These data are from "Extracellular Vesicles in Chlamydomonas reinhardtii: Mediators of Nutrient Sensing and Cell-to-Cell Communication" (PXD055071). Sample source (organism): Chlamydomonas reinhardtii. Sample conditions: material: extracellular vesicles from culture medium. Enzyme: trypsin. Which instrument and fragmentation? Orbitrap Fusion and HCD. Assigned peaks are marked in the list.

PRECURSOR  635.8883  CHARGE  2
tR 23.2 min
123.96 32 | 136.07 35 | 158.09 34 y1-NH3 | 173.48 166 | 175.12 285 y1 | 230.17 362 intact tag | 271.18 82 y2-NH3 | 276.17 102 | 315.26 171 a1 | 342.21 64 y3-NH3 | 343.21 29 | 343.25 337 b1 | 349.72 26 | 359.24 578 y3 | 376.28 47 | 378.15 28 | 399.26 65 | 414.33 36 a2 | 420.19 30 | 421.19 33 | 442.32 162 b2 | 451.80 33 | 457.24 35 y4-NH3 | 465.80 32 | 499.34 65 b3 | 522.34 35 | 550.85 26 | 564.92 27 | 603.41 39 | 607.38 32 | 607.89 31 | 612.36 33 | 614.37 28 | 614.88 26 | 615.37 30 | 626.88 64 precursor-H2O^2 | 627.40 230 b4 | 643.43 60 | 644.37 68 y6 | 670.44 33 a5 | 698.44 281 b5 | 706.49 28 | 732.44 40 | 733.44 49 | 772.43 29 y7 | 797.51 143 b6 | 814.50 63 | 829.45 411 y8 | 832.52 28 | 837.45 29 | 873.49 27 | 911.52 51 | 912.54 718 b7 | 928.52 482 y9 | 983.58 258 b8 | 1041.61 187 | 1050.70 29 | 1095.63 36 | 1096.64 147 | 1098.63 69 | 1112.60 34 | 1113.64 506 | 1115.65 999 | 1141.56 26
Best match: [TMT6plex]-LVGQAVDALR
How sure: 99%
Could also be: none close
Mods: a TMT 6/10/11-plex tag on the N-terminus
Chemical formula: C53[13C]4H100N15[15N]O16
Monoisotopic mass: 1269.7608 Da
Cleavages seen: 9 of 9
Source protein: EF-hand domain-containing protein (CHLRE_17g718900v5, A0A2K3CQ62)
Residues: 113-122
Species: Chlamydomonas reinhardtii
Stretches of unproven order: none